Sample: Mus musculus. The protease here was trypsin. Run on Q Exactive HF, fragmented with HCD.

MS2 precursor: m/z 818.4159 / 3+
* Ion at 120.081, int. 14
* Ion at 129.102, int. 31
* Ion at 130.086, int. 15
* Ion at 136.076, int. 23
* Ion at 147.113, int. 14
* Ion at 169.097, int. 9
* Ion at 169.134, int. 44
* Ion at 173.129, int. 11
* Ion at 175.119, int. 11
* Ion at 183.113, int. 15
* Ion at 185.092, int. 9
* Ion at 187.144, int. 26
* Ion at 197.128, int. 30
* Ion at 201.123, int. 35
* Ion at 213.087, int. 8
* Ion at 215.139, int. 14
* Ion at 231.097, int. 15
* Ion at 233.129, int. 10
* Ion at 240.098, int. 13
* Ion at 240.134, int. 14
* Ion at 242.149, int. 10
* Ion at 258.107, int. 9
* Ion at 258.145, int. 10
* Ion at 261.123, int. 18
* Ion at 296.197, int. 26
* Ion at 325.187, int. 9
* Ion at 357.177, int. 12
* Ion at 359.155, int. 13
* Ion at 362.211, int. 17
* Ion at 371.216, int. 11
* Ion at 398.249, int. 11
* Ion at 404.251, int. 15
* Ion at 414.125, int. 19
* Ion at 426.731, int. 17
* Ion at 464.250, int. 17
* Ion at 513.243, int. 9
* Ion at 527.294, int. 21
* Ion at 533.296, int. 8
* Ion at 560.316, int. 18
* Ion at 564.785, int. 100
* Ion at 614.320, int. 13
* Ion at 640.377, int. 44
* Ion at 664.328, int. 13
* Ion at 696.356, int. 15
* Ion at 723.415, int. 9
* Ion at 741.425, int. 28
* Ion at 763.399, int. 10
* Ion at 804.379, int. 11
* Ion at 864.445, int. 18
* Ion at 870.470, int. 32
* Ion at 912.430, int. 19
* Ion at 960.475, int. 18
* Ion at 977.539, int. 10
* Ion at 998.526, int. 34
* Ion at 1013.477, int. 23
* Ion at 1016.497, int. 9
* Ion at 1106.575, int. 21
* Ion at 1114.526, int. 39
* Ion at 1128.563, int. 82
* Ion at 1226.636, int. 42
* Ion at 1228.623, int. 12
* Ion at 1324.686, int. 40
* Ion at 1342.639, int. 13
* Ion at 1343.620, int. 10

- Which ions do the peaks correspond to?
  147.113  y1+
404.251  y3+
533.296  y4+
696.356  y5+
912.430  y7+
1013.477  y8+
1114.526  y9+
1342.639  y11+
398.249  b3+
527.294  b4+
640.377  b5+
741.425  b6+
371.216  b6++
870.470  b7+
998.526  b8+
1226.636  b10+
129.102  y1-H2O+
130.086  y1-NH3+
258.145  y2-H2O+
723.415  b6-H2O+
362.211  b6-H2O++
426.731  b7-H2O++
1016.497  b17-H2O++
357.177  int QLD
359.155  int TEQ
136.076  imm. Y

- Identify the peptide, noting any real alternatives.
  1) RIQEITEQLDITTSEYEKEK, probability 99%

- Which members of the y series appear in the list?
  y1, y3, y4, y5, y7, y8, y9 and y11.

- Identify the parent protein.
  60 kDa heat shock protein, mitochondrial (Hspd1, P63038), residues 370 to 389.

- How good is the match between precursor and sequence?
  Calculated m/z: 818.4184; error: -3.0 ppm.